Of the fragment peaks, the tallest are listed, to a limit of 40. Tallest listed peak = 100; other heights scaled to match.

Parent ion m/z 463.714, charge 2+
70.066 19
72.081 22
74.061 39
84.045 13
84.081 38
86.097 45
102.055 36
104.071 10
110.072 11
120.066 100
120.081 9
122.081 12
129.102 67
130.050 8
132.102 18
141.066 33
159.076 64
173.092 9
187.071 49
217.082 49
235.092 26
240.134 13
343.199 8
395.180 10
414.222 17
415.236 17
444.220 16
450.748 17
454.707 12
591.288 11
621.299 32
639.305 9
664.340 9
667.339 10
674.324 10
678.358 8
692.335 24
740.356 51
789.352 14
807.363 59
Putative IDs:
* GETRFTDT [very high]
Mods: none; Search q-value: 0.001; Protein match: Elongation factor 2 (EEF2, P13639); Species: Homo sapiens; Observed mass: 925.413 Da; Order not shown by the fragments: G1-E2
Labelled peaks: 74.061 -> imm. T, 84.045 -> imm. E-H2O, 102.055 -> y1-H2O, 120.066 -> y1, 120.081 -> imm. F, 159.076 -> a2, 187.071 -> b2, 217.082 -> y2-H2O, 235.092 -> y2, 395.180 -> b7-H2O²⁺, 444.220 -> b4, 454.707 -> precursor-H2O²⁺, 591.288 -> b5, 621.299 -> y5-H2O, 639.305 -> y5, 664.340 -> a6, 674.324 -> b6-H2O, 692.335 -> b6, 740.356 -> y6, 789.352 -> b7-H2O, 807.363 -> b7

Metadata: The sample is from Homo sapiens. Experimental condition: strain: HMy2.C1R transfected with HLA-B*40:02; material: B lymphoblastoid cells; extract: HLA class I-bound peptides (W6/32 immunoaffinity, acid elution). The samples were not digested with a protease. Spectra were acquired by HCD fragmentation; the instrument was Q Exactive.